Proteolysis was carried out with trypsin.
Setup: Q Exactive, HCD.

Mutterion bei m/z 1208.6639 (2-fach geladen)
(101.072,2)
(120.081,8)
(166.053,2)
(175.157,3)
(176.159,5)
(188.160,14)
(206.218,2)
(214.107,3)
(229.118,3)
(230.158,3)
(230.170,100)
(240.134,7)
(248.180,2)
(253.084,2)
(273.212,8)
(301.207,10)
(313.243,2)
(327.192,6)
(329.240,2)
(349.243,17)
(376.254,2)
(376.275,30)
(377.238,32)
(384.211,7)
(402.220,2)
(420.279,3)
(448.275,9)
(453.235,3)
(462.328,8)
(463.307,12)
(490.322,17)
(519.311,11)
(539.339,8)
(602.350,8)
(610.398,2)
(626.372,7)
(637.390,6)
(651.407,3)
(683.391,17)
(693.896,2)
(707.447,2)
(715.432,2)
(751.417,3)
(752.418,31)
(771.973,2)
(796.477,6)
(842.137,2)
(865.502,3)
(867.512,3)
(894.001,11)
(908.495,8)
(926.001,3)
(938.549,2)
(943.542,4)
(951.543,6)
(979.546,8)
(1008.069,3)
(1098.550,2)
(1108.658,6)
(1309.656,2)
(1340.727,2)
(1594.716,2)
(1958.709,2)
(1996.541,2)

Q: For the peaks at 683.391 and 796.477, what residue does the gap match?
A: A difference of 113.086 is observed; it matches leucine or isoleucine (L/I), residue mass 113.084.

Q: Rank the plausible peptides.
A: [TMT6plex]-FLFDLNVDDGLAALGYSK[TMT6plex] (prob. 99%)

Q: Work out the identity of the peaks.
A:
intact tag: 230.170
b1: 377.238
b4: 752.418
y1: 376.275
b2: 490.322
a1: 349.243
y4: 683.391
y2: 463.307
b6: 979.546
a2: 462.328
imm. F: 120.081
y3: 626.372
y5: 796.477
b3: 637.390
y9: 1108.658
a6: 951.543
b5: 865.502
y6: 867.512
int. DL: 229.118
y7: 938.549

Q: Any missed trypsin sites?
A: Missed sites: 0.

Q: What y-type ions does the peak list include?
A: y1, y2, y3, y4, y5, y6, y7 and y9.

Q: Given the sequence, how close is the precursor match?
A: The m/z calculates to 1208.6619, so the error is +1.7 ppm.